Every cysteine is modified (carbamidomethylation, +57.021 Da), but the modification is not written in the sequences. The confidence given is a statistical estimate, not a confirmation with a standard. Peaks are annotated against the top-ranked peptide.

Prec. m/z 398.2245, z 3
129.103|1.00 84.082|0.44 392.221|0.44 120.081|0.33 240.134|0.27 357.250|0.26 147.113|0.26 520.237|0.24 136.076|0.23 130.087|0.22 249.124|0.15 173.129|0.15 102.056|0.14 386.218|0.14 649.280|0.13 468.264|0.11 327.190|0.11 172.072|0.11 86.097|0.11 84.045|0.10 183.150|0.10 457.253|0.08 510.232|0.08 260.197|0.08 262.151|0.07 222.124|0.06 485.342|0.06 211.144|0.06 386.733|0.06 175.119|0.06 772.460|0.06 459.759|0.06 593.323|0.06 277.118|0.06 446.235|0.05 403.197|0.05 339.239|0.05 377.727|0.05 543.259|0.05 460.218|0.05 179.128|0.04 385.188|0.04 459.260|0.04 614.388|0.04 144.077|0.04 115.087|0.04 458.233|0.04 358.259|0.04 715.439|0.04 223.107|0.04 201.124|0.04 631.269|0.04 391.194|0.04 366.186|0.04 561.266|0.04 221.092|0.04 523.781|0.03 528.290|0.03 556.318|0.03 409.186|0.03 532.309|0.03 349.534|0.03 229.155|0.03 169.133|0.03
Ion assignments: 84.045 [Imm-E-H2O] | 84.082 [Imm-K-NH3] | 86.097 [Imm-L/I] | 102.056 [a1] | 129.103 [y1-H2O] | 130.087 [y1-NH3] | 136.076 [Imm-Y] | 147.113 [y1] | 179.128 [y3 2+] | 240.134 [b2-H2O] | 260.197 [y2] | 339.239 [y3-H2O] | 357.250 [y3] | 377.727 [y7-H2O 2+] | 386.733 [y7 2+] | 392.221 [precursor-H2O 3+] | 403.197 [b3-H2O] | 458.233 [b8-H2O 2+] | 459.260 [y8-H2O 2+] | 460.218 [b4-H2O] | 468.264 [y8 2+] | 485.342 [y4] | 523.781 [b9 2+] | 532.309 [y9 2+] | 561.266 [b5-H2O] | 614.388 [y5] | 715.439 [y6] | 772.460 [y7]
Putative IDs:
1. EKYGTEKPLK (99%)
Modifications: none
Chemical formula: C54H89N13O17
Matched intensity: 61%
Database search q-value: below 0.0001
Neutral mass: 1191.652 Da

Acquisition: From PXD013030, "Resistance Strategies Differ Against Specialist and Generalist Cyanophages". The sample: organism: Synechococcus; treatment: cyanophage infection. Protease for the digest: trypsin. Precursors were fragmented using HCD; instrument: Q Exactive.